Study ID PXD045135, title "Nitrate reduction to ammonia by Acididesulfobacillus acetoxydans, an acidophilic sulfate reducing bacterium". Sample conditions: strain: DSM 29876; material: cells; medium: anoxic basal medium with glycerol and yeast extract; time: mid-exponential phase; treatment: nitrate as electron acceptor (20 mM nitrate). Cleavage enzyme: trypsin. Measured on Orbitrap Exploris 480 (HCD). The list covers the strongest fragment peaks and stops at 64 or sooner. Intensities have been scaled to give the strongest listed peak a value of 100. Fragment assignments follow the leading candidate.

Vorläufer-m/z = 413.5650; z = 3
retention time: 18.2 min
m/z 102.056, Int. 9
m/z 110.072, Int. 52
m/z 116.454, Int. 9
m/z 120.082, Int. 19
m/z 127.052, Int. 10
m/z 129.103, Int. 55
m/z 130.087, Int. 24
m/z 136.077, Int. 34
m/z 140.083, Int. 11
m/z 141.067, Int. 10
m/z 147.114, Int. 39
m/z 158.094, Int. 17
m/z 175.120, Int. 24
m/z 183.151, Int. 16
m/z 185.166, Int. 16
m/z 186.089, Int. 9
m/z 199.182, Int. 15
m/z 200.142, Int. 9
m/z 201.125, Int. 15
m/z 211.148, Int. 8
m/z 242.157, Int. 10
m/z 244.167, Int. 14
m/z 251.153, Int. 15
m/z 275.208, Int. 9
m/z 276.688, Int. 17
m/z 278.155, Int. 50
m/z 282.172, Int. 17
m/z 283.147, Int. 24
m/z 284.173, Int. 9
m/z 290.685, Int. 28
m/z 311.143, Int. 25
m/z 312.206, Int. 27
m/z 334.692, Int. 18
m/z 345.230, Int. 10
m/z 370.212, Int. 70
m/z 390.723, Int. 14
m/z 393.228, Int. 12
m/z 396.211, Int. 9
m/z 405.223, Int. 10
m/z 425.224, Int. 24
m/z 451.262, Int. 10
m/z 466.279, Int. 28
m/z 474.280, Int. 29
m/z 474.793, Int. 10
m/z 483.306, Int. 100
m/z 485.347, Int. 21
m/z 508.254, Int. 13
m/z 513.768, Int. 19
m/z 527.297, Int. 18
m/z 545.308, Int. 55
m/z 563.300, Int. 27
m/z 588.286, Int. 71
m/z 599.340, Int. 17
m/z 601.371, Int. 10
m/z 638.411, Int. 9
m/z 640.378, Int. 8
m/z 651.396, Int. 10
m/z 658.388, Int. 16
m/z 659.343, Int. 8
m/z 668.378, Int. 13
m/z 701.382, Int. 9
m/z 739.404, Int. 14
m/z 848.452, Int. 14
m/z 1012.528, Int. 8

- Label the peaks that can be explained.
  immonium F (120.08), y1-H2O (129.10), y1-NH3 (130.09), immonium Y (136.08), y1 (147.11), a2 (185.17), b4++ (242.16), y2 (278.16), b5-NH3++ (282.17), b5++ (290.69), y3 (425.22), b4-NH3 (466.28), b4 (483.31), y8++ (513.77), y9++ (563.30), y4 (588.29), b6 (651.40)

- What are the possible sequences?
  1) LVRNPAYFMK, 0.99

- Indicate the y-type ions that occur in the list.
  y1, y2, y3, y4, y8 and y9.

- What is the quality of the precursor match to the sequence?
  Calculated m/z 413.5620 implies an error of +7.3 ppm.